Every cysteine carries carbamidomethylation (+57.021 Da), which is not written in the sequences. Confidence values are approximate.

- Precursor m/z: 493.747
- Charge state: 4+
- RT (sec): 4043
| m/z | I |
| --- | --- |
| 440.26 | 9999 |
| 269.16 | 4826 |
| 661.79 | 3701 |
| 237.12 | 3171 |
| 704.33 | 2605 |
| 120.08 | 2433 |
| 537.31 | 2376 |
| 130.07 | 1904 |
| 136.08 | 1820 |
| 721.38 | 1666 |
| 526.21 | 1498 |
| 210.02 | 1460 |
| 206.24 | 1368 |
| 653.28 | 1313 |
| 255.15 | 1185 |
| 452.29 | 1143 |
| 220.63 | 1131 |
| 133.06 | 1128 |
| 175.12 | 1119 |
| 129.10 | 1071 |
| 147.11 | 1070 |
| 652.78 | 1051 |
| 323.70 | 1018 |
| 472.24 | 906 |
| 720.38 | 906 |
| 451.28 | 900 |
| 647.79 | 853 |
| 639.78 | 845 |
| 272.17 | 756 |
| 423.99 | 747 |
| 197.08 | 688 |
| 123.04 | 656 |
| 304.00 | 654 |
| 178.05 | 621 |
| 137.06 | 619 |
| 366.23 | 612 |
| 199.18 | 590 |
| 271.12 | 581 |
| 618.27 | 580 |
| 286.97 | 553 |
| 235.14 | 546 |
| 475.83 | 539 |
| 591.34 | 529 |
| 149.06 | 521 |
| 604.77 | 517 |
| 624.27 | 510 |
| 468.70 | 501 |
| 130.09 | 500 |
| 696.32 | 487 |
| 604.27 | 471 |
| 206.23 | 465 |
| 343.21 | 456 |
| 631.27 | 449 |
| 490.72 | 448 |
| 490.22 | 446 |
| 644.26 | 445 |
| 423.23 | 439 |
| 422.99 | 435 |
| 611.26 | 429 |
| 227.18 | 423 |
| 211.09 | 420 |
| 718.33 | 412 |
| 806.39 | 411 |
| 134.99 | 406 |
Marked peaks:
175.12 y_1
272.17 y_2
343.21 y_3
440.26 y_4
220.63 y_4++
537.31 y_5
269.16 y_5++
468.70 b_8++
526.21 b_9++
661.79 b_12++
718.33 b_13++
255.15 y_2-NH3
423.23 y_4-NH3
624.27 b_11-H2O++
652.78 b_12-H2O++
199.18 internal LL-CO
227.18 internal LL
120.08 imm F
653.28 b_12-H2O++ M+1
Assignment: DNHLLGTFDLTGIPPAPR with a calcium ion in place of two protons (+37.947 Da) (unlocalised) (prob. 40%)

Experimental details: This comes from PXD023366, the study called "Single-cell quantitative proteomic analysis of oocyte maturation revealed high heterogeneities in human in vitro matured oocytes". Species: Homo sapiens. The sample: material: oocyte (single cell); time: metaphase II; treatment: in vivo maturation. Digestion enzyme: trypsin. The mass spectrometer used was Q Exactive HF, with HCD as the fragmentation method.